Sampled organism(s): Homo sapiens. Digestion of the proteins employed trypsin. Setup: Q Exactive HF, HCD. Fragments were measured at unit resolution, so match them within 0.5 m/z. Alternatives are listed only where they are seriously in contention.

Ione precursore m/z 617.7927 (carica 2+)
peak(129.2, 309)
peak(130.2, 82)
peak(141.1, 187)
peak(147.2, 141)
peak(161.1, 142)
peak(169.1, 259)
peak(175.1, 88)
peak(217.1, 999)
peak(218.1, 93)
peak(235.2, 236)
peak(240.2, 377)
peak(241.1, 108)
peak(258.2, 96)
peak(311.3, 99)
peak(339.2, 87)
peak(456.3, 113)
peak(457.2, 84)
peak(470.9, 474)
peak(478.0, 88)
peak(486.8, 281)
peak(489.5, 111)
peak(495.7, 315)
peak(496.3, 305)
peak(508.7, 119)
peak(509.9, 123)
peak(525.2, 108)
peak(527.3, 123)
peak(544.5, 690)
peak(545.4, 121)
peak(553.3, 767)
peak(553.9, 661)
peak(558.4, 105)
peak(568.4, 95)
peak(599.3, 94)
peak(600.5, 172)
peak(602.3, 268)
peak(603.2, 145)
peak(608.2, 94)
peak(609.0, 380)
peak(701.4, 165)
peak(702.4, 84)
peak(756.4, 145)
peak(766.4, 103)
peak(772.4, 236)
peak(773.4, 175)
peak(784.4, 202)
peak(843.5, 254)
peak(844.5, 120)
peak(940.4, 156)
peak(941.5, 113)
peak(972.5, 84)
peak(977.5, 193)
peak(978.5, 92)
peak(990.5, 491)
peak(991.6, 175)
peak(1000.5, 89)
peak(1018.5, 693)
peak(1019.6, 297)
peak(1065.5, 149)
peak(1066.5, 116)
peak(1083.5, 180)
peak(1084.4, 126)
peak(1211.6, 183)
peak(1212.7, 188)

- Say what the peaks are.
  217.1	y2 +PT
977.5	y9
489.5	y9^2+
553.3	y10^2+ +Q
258.2	b2 +EQ
784.4	b7
1018.5	b9 +PH
509.9	b9^2+
544.5	y10-H2O^2+
240.2	b2-H2O
766.4	b7-H2O
1000.5	b9-H2O
609.0	prec-H2O^2+
978.5	y9 isotope
1019.6	b9 isotope

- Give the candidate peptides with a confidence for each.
  EQGPSREPHPT
Posterior probability: 98%
Competing matches: none in contention

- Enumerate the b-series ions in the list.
  b2, b7 and b9.

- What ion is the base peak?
  The peak at m/z 217.1 belongs to y2, i.e. the last 2 residues (PT), charge 1+.

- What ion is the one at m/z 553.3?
  You are looking at y10^2+ at m/z 553.3, which corresponds to the last 10 residues (QGPSREPHPT), charge 2+.

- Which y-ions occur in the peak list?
  y2, y9 and y10.